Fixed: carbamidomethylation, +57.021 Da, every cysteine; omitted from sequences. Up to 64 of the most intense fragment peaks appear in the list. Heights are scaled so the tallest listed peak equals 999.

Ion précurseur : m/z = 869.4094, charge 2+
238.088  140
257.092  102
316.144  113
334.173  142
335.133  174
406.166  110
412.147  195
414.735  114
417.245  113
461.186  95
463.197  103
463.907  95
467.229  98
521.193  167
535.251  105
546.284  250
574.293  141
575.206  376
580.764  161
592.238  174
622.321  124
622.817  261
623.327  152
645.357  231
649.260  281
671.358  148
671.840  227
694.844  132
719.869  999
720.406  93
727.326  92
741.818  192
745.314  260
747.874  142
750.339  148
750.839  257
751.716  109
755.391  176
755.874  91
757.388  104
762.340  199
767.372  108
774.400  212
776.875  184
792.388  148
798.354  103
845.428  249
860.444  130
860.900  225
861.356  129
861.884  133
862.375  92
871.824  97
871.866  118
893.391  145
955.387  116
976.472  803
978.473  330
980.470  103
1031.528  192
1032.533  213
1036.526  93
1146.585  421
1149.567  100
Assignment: GEYGNAGIMAEVEELR [confident, 99%]
Modified residues: none
Calculated monoisotopic mass: 1736.8039 Da
Share of listed intensity explained: 38%
Bond coverage: 10 of 15
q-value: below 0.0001
Protein match: Filamin A-interacting protein 1-like (FILIP1L, Q4L180)
Organism: Homo sapiens
Precursor neutral mass: 1736.804 Da
Order not fixed by the main ion series: G1-Y3, G4-N5, E14-R16
Fragment assignments: 417.245 y3, 546.284 y4, 645.357 y5, 774.400 y6, 845.428 y7, 976.472 y8, 1146.585 y10, 694.844 y13^2, 521.193 b5, 592.238 b6, 649.260 b7, 762.340 b8, 893.391 b9, 767.372 y14-18^2, 575.206 b6-17, 745.314 b8-17, 860.900 parent-17^2, 335.133 int. YGN

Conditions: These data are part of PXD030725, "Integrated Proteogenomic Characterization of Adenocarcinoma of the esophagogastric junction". This sample is of Homo sapiens origin. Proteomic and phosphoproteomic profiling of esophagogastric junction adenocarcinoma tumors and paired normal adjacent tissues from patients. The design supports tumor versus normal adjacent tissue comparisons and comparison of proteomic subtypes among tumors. Experimental condition: material: esophagogastric junction tissue. Proteins were cut into peptides with trypsin. Acquired on autoflex.